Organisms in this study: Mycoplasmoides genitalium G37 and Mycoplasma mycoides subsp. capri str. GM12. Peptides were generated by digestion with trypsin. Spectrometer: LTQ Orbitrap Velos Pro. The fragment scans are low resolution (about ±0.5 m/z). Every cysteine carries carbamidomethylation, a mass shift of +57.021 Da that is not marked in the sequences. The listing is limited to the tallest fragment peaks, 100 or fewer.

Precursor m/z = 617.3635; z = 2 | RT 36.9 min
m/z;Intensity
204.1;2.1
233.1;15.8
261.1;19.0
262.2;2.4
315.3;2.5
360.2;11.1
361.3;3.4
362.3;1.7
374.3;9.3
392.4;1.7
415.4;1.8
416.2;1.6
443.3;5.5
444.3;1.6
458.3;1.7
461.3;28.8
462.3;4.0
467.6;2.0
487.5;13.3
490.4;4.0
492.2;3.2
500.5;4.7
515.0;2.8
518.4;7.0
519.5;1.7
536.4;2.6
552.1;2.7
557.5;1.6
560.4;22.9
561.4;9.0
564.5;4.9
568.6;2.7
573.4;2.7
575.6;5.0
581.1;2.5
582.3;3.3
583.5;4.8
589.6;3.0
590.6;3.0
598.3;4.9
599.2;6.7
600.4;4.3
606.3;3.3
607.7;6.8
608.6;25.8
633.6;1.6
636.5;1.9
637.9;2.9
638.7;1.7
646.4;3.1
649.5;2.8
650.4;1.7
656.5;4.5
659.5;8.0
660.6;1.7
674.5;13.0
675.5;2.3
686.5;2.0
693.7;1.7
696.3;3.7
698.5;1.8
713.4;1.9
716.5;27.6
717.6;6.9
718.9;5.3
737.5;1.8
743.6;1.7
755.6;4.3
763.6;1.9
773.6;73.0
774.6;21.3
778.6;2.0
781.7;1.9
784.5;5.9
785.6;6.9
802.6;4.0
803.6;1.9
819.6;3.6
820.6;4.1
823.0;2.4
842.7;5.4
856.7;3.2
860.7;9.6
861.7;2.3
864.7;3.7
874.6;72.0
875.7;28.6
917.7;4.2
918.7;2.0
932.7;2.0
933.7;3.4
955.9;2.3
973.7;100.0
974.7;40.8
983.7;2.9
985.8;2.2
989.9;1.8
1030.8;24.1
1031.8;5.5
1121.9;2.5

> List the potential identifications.
IFVTGGVVSGLGK (prob. 99%)

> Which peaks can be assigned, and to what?
973.7 (y11), 773.6 (y9), 874.6 (y10), 974.7 (y11 isotope), 461.3 (y5 or b4), 875.7 (y10 isotope), 716.5 (y8), 608.6 (parent-H2O^2+), 1030.8 (b11), 560.4 (y6), 774.6 (y9 isotope), 261.1 (b2), 233.1 (a2), 487.5 (y11^2+), 674.5 (b7), 360.2 (b3), 860.7 (b9), 374.3 (y4), 561.4 (y6 isotope), 659.5 (y7), 518.4 (b5), 717.6 (y8 isotope), 1031.8 (b11 isotope), 842.7 (b9-H2O), 656.5 (b7-H2O), 917.7 (b10), 490.4 (a5), 361.3 (b3 isotope), 856.7 (y10-H2O), 675.5 (b7 isotope), 861.7 (b9 isotope), 204.1 (y2), 918.7 (b10 isotope), 660.6 (y7 isotope), 519.5 (b5 isotope)